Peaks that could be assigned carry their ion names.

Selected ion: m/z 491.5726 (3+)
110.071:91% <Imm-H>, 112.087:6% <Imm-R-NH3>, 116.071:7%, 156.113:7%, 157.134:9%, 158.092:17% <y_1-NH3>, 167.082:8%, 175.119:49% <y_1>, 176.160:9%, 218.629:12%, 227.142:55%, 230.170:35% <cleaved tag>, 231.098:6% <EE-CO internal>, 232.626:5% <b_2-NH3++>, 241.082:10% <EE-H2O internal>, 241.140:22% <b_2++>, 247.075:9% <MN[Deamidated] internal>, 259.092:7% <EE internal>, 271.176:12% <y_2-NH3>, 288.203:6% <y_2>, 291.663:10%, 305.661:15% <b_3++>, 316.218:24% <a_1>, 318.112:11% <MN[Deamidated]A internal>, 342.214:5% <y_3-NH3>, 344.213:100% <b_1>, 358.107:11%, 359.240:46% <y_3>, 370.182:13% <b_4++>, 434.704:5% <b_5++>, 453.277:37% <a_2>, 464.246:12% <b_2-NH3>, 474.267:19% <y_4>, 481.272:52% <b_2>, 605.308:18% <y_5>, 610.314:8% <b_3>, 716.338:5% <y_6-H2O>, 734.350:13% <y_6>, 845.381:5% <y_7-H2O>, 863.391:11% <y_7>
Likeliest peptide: [TMT6plex]-NHEEEMN[Deamidated]ALR (prob. 0.99)
Theoretical neutral mass: 1471.6928 Da | Precursor error: +2.1 ppm | Bonds covered: 9 of 9 | Neutral mass: 1471.696 Da | Order not shown by the fragments: none

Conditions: The sample analysed here came from Homo sapiens. Proteolysis: trypsin. Spectrometer: Q Exactive.